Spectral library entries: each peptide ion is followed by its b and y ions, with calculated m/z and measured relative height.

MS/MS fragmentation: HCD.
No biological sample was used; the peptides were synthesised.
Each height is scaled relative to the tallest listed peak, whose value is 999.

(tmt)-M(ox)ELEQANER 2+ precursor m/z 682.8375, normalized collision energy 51
175.119 | 999 [y1]; 304.162 | 140 [y2]; 377.206 | 50 [b1]; 418.204 | 100 [y3]; 489.242 | 150 [y4]; 506.248 | 140 [b2]; 617.300 | 260 [y5]; 619.332 | 40 [b3]; 746.343 | 90 [y6]; 748.375 | 30 [b4];
859.427 | 130 [y7]; 988.469 | 80 [y8]

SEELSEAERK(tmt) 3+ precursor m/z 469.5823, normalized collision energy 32
217.082 | 260 [b2]; 266.692 | 30 [y2++]; 346.124 | 60 [b3]; 366.732 | 80 [y4++]; 376.276 | 30 [y1]; 431.253 | 50 [y5++]; 474.769 | 410 [y6++]; 531.311 | 450 [y7++]; 595.833 | 999 [y8++]; 660.354 | 60 [y9++]

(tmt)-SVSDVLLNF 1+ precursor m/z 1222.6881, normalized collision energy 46
317.202 | 340 [b1]; 416.271 | 120 [b2]; 503.303 | 120 [b3]; 618.330 | 999 [b4]; 717.398 | 50 [b5]

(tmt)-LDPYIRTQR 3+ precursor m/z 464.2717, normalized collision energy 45
175.119 | 380 [y1]; 280.667 | 10 [y4++]; 303.178 | 70 [y2]; 337.209 | 30 [y5++]; 343.254 | 310 [b1]; 404.225 | 150 [y3]; 418.741 | 30 [y6++]; 458.281 | 999 [b2]; 467.267 | 320 [y7++]; 555.334 | 110 [b3];
718.397 | 50 [b4]

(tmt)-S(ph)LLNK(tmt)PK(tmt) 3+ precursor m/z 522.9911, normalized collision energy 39
237.168 | 20 [y2++]; 376.276 | 160 [y1]; 397.169 | 160 [b1]; 415.797 | 150 [y3++]; 472.818 | 300 [y4++]; 473.328 | 999 [y2]; 510.253 | 10 [b2]; 529.360 | 290 [y5++]; 547.822 | 100 [b5++]; 585.902 | 260 [y6++];
596.349 | 20 [b6++]; 623.337 | 40 [b3]; 737.380 | 30 [b4]; 944.629 | 20 [y4]

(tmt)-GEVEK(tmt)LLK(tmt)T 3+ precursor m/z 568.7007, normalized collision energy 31
287.192 | 135 [b1]; 416.234 | 459 [b2]; 477.323 | 459 [y2]; 501.305 | 648 [b5++]; 515.303 | 162 [b3]; 530.878 | 999 [y5++]; 557.847 | 918 [b6++]; 590.407 | 513 [y3]; 595.400 | 324 [y6++]; 614.389 | 729 [b7++];
644.345 | 459 [b4]; 644.934 | 756 [y7++]; 703.492 | 297 [y4]; 709.455 | 135 [y8++]; 1114.687 | 54 [b6]

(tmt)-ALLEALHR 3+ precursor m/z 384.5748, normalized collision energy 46
156.593 | 60 [y2++]; 175.119 | 340 [y1]; 301.207 | 999 [b1]; 312.178 | 140 [y2]; 414.291 | 539 [b2]; 425.262 | 60 [y3]; 496.299 | 70 [y4]; 527.375 | 120 [b3]; 625.342 | 20 [y5]; 656.418 | 40 [b4]

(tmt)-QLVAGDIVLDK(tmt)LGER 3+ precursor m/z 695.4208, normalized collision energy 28
175.119 | 280 [y1]; 304.162 | 20 [y2]; 358.229 | 260 [b1]; 361.183 | 40 [y3]; 416.266 | 999 [y5++]; 471.313 | 170 [b2]; 473.780 | 50 [y6++]; 474.267 | 70 [y4]; 530.322 | 80 [y7++]; 570.381 | 190 [b3];
579.856 | 70 [y8++]; 636.398 | 949 [y9++]; 641.418 | 110 [b4]; 698.440 | 40 [b5]; 722.422 | 90 [y11++]; 757.941 | 190 [y12++]; 805.998 | 130 [b11++]; 807.475 | 230 [y13++]; 813.467 | 689 [b6]; 831.525 | 80 [y5];
862.540 | 70 [b12++]; 864.017 | 350 [y14++]; 891.050 | 80 [b13++]; 926.551 | 190 [b7]; 946.552 | 120 [y6]; 955.572 | 430 [b14++]; 1025.619 | 90 [b8]; 1059.636 | 100 [y7]; 1158.704 | 70 [y8]; 1253.730 | 360 [b10];
1271.788 | 40 [y9]; 1443.837 | 30 [y11]; 1514.874 | 40 [y12]

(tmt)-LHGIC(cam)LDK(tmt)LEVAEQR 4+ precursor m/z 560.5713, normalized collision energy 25
240.660 | 94 [b2++]; 269.171 | 250 [b3++]; 303.178 | 156 [y2]; 325.713 | 312 [b4++]; 343.254 | 31 [b1]; 405.728 | 375 [b5++]; 432.220 | 62 [y3]; 462.270 | 94 [b6++]; 465.944 | 312 [b8+++]; 480.313 | 187 [b2];
503.257 | 187 [y4]; 503.639 | 312 [b9+++]; 519.784 | 125 [b7++]; 530.622 | 94 [y11+++]; 537.335 | 312 [b3]; 546.653 | 468 [b10+++]; 579.676 | 156 [b11+++]; 587.324 | 31 [y13+++]; 601.359 | 187 [y8++]; 602.326 | 312 [y5];
646.369 | 94 [b13+++]; 650.419 | 156 [b4]; 658.872 | 468 [y9++]; 698.413 | 62 [b8++]; 715.414 | 437 [y10++]; 731.368 | 219 [y6]; 795.430 | 999 [y11++]; 819.476 | 62 [b10++]; 844.452 | 94 [y7]; 851.972 | 31 [y12++];
880.482 | 62 [y13++]

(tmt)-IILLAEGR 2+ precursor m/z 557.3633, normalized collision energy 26
175.119 | 110 [y1]; 232.140 | 999 [y2]; 343.254 | 270 [b1]; 432.220 | 30 [y4]; 456.338 | 130 [b2]; 569.422 | 190 [b3]; 658.388 | 140 [y6]; 682.506 | 190 [b4]; 753.544 | 190 [b5]; 771.472 | 350 [y7];
882.586 | 869 [b6]; 939.608 | 130 [b7]

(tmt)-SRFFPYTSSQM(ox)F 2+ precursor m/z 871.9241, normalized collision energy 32
166.086 | 60 [y1]; 313.122 | 210 [y2]; 317.202 | 20 [b1]; 441.180 | 30 [y3]; 473.303 | 60 [b2]; 514.282 | 80 [b6++]; 528.212 | 20 [y4]; 564.806 | 100 [b7++]; 608.322 | 120 [b8++]; 615.244 | 20 [y5];
620.372 | 50 [b3]; 651.838 | 230 [b9++]; 715.867 | 999 [b10++]; 767.440 | 290 [b4]; 789.385 | 270 [b11++]; 976.408 | 50 [y8]; 1027.556 | 140 [b6]; 1128.604 | 110 [b7]; 1215.636 | 100 [b8]; 1302.668 | 200 [b9];
1430.727 | 170 [b10]